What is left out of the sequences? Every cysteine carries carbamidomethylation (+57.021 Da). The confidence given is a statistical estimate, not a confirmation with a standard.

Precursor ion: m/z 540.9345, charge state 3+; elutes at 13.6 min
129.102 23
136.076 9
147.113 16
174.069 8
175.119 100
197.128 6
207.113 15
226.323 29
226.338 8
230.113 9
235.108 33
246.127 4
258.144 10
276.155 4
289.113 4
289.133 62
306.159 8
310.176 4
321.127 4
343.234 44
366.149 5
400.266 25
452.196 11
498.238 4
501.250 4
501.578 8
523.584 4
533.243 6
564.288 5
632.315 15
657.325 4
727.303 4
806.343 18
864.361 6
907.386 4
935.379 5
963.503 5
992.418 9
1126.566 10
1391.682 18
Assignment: TQQHYYERDPKR
Match confidence: almost certain
Theoretical neutral mass: 1619.7805 Da | Matched intensity: 33% | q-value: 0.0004 | Protein: Glycogen phosphorylase, brain form (Pygb, P53534) | Protein positions: 71-82 | Precursor neutral mass: 1619.782 Da
Peak identities:
immonium Y: 136.076
y1: 175.119
b2: 230.113
y3: 400.266
y9++: 632.315
y7: 963.503
y8: 1126.566
y10: 1391.682

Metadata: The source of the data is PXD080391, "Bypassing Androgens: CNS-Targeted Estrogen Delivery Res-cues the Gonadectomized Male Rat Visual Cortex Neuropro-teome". The material is from Rattus norvegicus. The sample: strain: Brown Norway; material: visual cortex; treatment: orchiectomy. For digestion, trypsin was used. The data come from Orbitrap Exploris 480.